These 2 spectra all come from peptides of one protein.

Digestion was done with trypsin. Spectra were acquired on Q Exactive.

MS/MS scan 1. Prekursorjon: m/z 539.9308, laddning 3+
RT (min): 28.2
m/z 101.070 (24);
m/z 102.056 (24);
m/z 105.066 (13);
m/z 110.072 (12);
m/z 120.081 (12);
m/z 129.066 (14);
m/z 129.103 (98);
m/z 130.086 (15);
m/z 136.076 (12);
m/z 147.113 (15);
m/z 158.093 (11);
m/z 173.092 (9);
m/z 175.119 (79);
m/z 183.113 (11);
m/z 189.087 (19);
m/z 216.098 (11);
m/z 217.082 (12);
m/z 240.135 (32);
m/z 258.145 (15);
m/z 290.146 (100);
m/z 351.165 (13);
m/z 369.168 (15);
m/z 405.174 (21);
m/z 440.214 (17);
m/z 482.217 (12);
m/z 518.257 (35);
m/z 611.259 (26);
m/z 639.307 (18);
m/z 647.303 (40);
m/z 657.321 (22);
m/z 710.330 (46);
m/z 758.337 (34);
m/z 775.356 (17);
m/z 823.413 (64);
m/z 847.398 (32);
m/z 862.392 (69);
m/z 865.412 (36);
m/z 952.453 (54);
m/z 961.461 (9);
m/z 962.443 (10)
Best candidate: EKEAAQVSQELDDR
Estimated confidence: secure, 99%
Annotated peaks:
y1: 175.119
y2: 290.146
y3: 405.174
y4: 518.257
y5: 647.303
y6: 775.356
y7: 862.392
y8: 961.461
b2: 258.145
b6: 657.321
y1-NH3: 158.093
y6-NH3: 758.337
b2-H2O: 240.135
b4-H2O: 440.214
b6-H2O: 639.307
a1: 102.056
internal SQ: 216.098
imm Q: 101.070

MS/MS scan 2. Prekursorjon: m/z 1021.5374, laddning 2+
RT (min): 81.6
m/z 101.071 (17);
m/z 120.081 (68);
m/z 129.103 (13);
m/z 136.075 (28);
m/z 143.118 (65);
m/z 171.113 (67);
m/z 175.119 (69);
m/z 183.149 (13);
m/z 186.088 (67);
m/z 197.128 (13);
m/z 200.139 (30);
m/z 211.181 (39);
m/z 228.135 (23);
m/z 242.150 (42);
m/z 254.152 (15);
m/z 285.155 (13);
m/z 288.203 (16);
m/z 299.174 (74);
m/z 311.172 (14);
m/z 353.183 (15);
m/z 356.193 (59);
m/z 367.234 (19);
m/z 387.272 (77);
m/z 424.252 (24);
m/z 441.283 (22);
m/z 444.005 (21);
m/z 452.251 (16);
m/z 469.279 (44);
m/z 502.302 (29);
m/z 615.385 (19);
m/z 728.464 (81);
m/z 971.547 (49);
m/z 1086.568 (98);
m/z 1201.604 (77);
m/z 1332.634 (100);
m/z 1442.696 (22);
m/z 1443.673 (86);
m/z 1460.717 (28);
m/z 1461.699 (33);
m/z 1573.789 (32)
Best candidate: AVANLLQMDDQDIIDVLR
Estimated confidence: secure, 99%
Annotated peaks:
y1: 175.119
y2: 288.203
y3: 387.272
y4: 502.302
y5: 615.385
y6: 728.464
y8: 971.547
y9: 1086.568
y10: 1201.604
y11: 1332.634
y12: 1460.717
y13: 1573.789
b2: 171.113
b3: 242.150
b4: 356.193
b5: 469.279
y12-H2O: 1442.696
y12-NH3: 1443.673
b5-NH3: 452.251
a2: 143.118
a5: 441.283
internal AN: 186.088
internal NL-CO: 200.139
internal NL: 228.135
internal VAN: 285.155
internal ANL: 299.174
imm Q: 101.071

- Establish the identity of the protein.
  Flagellar protein FlbB (HMPREF9195_02291, A0AA87NQR6, Treponema medium).

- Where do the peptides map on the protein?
  EKEAAQVSQELDDR (95-108), AVANLLQMDDQDIIDVLR (148-165).

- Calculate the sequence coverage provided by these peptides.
  32/207 residues (15%).